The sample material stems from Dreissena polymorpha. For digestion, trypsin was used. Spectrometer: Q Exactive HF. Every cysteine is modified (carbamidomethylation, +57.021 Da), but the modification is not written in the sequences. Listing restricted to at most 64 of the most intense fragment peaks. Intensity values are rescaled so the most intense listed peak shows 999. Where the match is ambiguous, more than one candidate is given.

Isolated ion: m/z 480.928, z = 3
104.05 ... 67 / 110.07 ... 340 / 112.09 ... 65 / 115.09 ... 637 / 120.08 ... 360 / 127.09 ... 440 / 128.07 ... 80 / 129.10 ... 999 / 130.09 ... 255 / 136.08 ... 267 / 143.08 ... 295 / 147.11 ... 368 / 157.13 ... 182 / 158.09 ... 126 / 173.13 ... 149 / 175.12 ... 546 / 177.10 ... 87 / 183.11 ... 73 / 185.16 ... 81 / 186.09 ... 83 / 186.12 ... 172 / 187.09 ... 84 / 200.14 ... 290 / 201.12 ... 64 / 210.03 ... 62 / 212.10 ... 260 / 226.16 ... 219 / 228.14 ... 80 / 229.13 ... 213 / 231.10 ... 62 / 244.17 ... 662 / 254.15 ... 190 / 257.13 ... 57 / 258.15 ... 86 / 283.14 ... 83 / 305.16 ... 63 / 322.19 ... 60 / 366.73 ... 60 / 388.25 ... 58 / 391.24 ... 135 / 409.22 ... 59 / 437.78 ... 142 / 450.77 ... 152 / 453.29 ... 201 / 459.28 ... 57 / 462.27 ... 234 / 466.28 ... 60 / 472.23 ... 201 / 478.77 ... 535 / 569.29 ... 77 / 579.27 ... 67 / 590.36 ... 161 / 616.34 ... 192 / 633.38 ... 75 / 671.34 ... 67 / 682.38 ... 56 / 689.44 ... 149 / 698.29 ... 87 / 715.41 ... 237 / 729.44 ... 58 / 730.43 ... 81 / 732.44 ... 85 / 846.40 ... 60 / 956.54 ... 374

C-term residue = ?
Residue: lysine (K).

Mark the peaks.
y1 +K = 147.11, y3 +IQ = 388.25, y4^2 +V = 244.17, y8 = 956.54, y8^2 = 478.77, b2 +AA = 143.08, b3 +N = 257.13, y1-H2O = 129.10, y1-NH3 = 130.09, y2-NH3 = 258.15, a2 = 115.09, a3 = 229.13, PEDKV internal = 569.29

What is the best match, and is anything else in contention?
* AANLDPEDKVIQK (99%)

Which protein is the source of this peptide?
peptidylprolyl isomerase (DPMN_100765, A0A9D4LHI0), residues 169 to 181.

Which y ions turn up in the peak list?
y1, y3, y4 and y8.

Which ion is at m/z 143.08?
m/z 143.08 is labelled b2, which refers to the first 2 residues (AA), charge 1+.